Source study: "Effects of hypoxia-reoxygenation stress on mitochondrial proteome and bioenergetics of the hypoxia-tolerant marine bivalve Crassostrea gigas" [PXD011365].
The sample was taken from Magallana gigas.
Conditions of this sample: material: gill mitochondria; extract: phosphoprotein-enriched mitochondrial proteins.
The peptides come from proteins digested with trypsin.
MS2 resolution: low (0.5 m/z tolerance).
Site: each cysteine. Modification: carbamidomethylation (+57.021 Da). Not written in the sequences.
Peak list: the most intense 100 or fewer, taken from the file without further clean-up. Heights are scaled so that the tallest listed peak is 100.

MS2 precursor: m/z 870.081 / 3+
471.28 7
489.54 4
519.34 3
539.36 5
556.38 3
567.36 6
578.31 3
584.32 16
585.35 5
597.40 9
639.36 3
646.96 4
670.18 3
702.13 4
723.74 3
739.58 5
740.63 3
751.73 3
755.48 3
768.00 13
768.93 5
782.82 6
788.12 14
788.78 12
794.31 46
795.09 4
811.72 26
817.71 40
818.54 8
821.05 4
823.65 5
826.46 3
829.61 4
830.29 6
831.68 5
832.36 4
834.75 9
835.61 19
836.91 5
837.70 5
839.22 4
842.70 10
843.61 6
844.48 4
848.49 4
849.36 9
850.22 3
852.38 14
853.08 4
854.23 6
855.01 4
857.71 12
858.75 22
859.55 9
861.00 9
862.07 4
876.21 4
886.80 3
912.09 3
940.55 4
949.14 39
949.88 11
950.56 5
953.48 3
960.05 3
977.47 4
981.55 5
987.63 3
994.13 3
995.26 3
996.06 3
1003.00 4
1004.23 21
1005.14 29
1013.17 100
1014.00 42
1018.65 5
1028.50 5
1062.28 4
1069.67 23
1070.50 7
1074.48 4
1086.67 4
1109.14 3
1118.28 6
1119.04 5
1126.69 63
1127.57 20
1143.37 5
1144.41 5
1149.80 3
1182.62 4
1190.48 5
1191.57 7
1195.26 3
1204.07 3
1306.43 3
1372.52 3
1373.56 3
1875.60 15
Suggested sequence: DLQNIQM[Oxidation]QSNQVTDESLESTRR
Certainty: 0.99
Modified residues: oxidation on M7 | Formula: C103H174N34O43S | Monoisotopic mass: 2607.2195 Da | Explained intensity: 40% | Precursor neutral mass: 2607.221 Da
Ion assignments: 519.34 is y4, 848.49 is y7, 977.47 is y8, 597.40 is y10^2, 646.96 is y11^2, 768.00 is y13^2, 811.72 is y14^2, 949.14 is y16^2, 1013.17 is y17^2, 1069.67 is y18^2, 1126.69 is y19^2, 794.31 is y20^3, 471.28 is b4, 584.32 is b5, 987.63 is b8, 1004.23 is y17-18^2, 585.35 is b5+i